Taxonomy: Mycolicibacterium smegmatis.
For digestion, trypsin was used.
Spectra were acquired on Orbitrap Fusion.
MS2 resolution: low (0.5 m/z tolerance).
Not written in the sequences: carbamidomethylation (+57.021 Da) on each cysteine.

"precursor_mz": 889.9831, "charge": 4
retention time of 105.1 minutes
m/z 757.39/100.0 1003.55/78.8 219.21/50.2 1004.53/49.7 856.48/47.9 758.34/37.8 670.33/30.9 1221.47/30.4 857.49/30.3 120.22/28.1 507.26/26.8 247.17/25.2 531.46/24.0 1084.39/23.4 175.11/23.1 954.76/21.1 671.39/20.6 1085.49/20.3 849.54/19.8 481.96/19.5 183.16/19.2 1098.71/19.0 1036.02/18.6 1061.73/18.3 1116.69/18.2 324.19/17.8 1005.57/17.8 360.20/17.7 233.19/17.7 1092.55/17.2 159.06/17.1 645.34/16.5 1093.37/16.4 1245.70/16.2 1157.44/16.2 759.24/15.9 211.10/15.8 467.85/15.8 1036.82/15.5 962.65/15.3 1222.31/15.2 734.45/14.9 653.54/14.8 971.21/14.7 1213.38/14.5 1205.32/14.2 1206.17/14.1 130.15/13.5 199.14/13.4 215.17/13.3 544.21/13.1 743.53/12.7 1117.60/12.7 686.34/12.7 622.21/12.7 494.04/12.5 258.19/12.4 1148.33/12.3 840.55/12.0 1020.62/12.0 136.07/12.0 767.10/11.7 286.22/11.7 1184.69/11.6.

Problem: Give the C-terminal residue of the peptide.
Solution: Arginine, written R.

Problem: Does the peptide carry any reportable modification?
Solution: Nope.

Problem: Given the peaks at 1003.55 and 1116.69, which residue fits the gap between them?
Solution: The residue matching the gap of 113.14 is leucine or isoleucine (L/I), residue mass 113.08.

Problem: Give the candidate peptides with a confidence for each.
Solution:
1. FVLTNHHIVLDGWSKPILLQEIFVSYFGQR - 0.99

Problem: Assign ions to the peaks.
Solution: immonium Y (136.07), immonium W (159.06), y1 (175.11), a2 (219.21), b2 (247.17), y2-NH3 (286.22), y3 (360.20), b8(2+) (481.96), y4 (507.26), b9(2+) (531.46), b11(2+) (645.34), y5 (670.33), y6 (757.39), y6 iso1 (758.34), b13(2+) (767.10), b7 (849.54), y7 (856.48), y7 iso1 (857.49), b8 (962.65), y8 (1003.55), y8 iso1 (1004.53), b18(2+) (1036.02), b9 (1061.73), b19(2+) (1092.55), y9 (1116.69), y9 iso1 (1117.60), b21(2+) (1221.47), y10 (1245.70)